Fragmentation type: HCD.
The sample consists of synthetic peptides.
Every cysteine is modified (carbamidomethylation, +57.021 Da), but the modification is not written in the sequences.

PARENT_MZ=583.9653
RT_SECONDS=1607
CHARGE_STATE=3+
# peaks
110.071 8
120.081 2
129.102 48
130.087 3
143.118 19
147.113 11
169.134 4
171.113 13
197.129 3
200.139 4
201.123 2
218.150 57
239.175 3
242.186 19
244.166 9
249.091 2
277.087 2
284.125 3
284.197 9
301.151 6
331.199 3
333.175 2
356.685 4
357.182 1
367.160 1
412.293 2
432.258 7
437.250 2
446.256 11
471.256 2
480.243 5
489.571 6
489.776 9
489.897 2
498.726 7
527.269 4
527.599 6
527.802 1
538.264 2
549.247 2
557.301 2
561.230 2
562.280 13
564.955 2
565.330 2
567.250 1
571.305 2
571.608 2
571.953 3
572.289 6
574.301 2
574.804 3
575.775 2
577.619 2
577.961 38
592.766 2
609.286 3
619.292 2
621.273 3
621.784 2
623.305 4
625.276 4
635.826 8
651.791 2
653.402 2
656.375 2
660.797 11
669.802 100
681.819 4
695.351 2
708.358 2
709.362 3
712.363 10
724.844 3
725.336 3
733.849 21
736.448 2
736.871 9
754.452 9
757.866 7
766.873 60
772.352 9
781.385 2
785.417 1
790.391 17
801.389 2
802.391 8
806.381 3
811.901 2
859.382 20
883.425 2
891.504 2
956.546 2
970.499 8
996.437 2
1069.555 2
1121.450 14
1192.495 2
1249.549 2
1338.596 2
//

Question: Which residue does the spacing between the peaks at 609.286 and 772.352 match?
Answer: Gap of 163.066 observed, consistent with residue mass 163.063 for tyrosine (Y).

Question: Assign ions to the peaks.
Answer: y12^2+ at 669.802, b14^2+ at 766.873, y2 at 218.150, y1-H2O at 129.102, prec-H2O^3+ at 577.961, y13^2+ at 733.849, y7 at 859.382, int. LK at 242.186, a2 at 143.118, y14^2+ at 790.391, b2 at 171.113, y12-H2O^2+ at 660.797, b9^2+ at 446.256, y1 at 147.113, y6 at 772.352, b8 at 754.452, b3 at 284.197, b10^2+ at 489.776, imm(H) at 110.071, b15^2+ at 802.391, b12^2+ at 635.826, y8^2+ at 498.726, b14-H2O^2+ at 757.866, y13^3+ at 489.571, y4 at 480.243, y2-H2O at 200.139, y11^2+ at 621.273, y5 at 609.286, b13^2+ at 709.362, y1-NH3 at 130.087, y13-NH3^2+ at 725.336, y13-H2O^2+ at 724.844, b9-H2O^2+ at 437.250, y12 at 1338.596, b11^2+ at 571.305, y8 at 996.437, y3 at 333.175, y14-H2O^2+ at 781.385, imm(F) at 120.081, b9 at 891.504, y10^2+ at 592.766, y9^2+ at 549.247, y2-NH3 at 201.123, y15^3+ at 564.955, b7 at 653.402, b4 at 412.293, int. PGSTHS at 567.250

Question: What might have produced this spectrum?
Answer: GILKPGSTHSYEFDAK
Probability: 99%